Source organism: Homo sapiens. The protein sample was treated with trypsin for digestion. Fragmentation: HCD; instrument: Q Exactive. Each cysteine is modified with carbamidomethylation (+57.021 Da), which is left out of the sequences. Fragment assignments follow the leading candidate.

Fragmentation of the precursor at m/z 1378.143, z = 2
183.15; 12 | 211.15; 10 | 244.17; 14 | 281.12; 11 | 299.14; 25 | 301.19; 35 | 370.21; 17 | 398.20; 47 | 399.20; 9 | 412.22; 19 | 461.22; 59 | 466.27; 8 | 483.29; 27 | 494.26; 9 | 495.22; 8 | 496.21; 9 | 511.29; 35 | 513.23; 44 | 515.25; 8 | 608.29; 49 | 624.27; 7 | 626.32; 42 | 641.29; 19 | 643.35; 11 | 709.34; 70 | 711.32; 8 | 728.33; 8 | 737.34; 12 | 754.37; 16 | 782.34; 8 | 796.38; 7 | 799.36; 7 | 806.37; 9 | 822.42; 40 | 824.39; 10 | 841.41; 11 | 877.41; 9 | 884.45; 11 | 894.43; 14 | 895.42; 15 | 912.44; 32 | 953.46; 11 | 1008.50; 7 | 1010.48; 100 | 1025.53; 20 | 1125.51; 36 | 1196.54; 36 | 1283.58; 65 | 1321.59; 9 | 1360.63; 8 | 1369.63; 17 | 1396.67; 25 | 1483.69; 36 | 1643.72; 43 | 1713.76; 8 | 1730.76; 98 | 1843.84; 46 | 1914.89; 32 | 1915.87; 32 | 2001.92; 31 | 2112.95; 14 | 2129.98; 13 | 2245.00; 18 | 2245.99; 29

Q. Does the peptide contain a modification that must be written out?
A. The answer is no.

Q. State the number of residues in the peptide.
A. The peptide has 26 residues.

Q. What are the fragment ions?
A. y2+ +PK at 244.17; y3+ +G at 301.19; y4+ +C at 461.22; y5+ +F at 608.29; y6+ +T at 709.34; y7+ +L at 822.42; y8+ +M at 953.46; y9+ +G at 1010.48; y10+ +D at 1125.51; y11+ +A at 1196.54; y12+ +S at 1283.58; y13+ +L at 1396.67; y14+ +S at 1483.69; y15+ +C at 1643.72; y16+ +S at 1730.76; y17+ +L at 1843.84; y18+ +A at 1914.89; y19+ +S at 2001.92; y20+ +Q at 2129.98; y21+ +D at 2245.00; y25++ at 1321.59; b2+ +LP at 211.15; b4+ +SN at 412.22; b5+ +V at 511.29; b6+ +D at 626.32; b7+ +Q at 754.37; b8+ +S at 841.41; b9+ +A at 912.44; b10+ +L at 1025.53; y20-NH3+ at 2112.95; b5-NH3+ at 494.26; b7-NH3+ at 737.34; b8-NH3+ at 824.39; b9-H2O+ at 894.43; b9-NH3+ at 895.42; b10-NH3+ at 1008.50; b19-H2O+ at 1915.87; a2+ at 183.15; a5+ at 483.29; a9+ at 884.45; prec-NH3++ at 1369.63; int. PSN-H2O at 281.12; int. PSN at 299.14; int. PSNV at 398.20; int. PSNVD at 513.23; int. PSNVDQ at 641.29; y21+ M+1 at 2245.99

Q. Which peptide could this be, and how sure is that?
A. LPSNVDQSALSCSLSADGMLTFCGPK - very strong, 99%

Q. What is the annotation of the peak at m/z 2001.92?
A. Assignment for m/z 2001.92: y19+, i.e. the last 19 residues (SALSCSLSADGMLTFCGPK), charge 1+.

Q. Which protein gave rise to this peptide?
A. Alpha-crystallin A chain (CRYAA, P02489), residues 120 to 145.

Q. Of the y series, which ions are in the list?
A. y2, y3, y4, y5, y6, y7, y8, y9, y10, y11, y12, y13, y14, y15, y16, y17, y18, y19, y20, y21 and y25.

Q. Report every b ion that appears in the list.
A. b2, b4, b5, b6, b7, b8, b9 and b10.